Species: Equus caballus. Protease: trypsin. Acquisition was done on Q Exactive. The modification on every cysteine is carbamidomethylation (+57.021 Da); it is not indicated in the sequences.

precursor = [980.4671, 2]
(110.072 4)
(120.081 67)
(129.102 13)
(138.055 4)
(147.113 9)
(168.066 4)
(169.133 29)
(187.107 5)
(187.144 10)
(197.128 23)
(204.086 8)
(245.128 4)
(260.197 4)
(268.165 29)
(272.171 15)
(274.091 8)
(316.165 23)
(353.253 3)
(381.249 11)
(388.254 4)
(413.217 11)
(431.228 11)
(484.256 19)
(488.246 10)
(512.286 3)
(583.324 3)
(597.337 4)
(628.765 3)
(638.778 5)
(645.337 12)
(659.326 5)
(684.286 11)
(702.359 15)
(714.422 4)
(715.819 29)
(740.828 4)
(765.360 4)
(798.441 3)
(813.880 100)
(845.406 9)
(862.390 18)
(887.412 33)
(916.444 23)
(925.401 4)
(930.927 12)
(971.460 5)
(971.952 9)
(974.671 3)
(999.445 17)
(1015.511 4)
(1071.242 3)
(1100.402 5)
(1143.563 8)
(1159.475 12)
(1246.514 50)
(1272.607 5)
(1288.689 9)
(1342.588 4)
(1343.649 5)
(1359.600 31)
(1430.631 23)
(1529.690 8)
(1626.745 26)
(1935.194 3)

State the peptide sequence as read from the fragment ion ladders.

Precursor (2+) at m/z 980.4671: neutral mass 1958.920 Da.

y ions, from the C-terminus, starting at water plus a proton (19.018):
y1 147.113: +128.095 = K
y2 260.197: +113.084 = L/I
y3 388.254: +128.057 = Q
y5 645.337: +257.083 = a gap that fits C(+57.02) + P, or E + Q (order open)
y6 702.359: +57.022 = G
y7 862.390: +160.031 = C(+57.02)
y8 999.445: +137.055 = H
y9 1159.475: +160.030 = C(+57.02)
y10 1246.514: +87.039 = S
y11 1359.600: +113.086 = L/I
y12 1430.631: +71.031 = A
y13 1529.690: +99.059 = V
y14 1626.745: +97.055 = P
The gap from the last y ion to the whole peptide (MH+) is 333.18, which corresponds to a gap (residues unknown)

b ions, from the N-terminus, starting at a proton (1.007):
b2 187.107: +186.100 = a gap that fits S + V (order open)
b4 431.228: +244.121 = a gap that fits F + P, or L/I + M (order open)
b? 714.422: +283.194 = a gap (residues unknown)

Across the two ladders, b 187.107 to the complement of y 1626.745: 147.08 = F

Reading, N- to C-terminus: <186.100>FPVALSCHCG<257.083>QLK (unresolved stretches are given as masses). Any L could be I.

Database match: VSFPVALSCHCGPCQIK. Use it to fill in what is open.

Gap 186.100 -> VS (186.100)
Gap 257.083 -> PC[+57.0215] (257.083)
The peptide's calculated mass is 1958.916 Da.

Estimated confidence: confident, 99%
Fragment assignments: 813.880 is y14++, 120.081 is immonium F, 1246.514 is y10, 887.412 is y15++, 1359.600 is y11, 268.165 is int(PVA), 715.819 is y12++, 169.133 is int(PV-CO), 1626.745 is y14, 316.165 is b3-H2O, 1430.631 is y12, 197.128 is int(PV), 862.390 is y7, 999.445 is y8, 702.359 is y6, 129.102 is y1-H2O, 1159.475 is y9, 645.337 is y5, 930.927 is y16++, 431.228 is b4, 413.217 is b4-H2O, 381.249 is int(PVAL), 971.952 is precursor-NH3++, 147.113 is y1, 1529.690 is y13, 187.107 is b2, 971.460 is precursor-H2O++, 245.128 is int(FP), 765.360 is y13++, 110.072 is immonium H, 260.197 is y2, 388.254 is y3, 714.422 is b7, 512.286 is b5-H2O, 583.324 is b6-H2O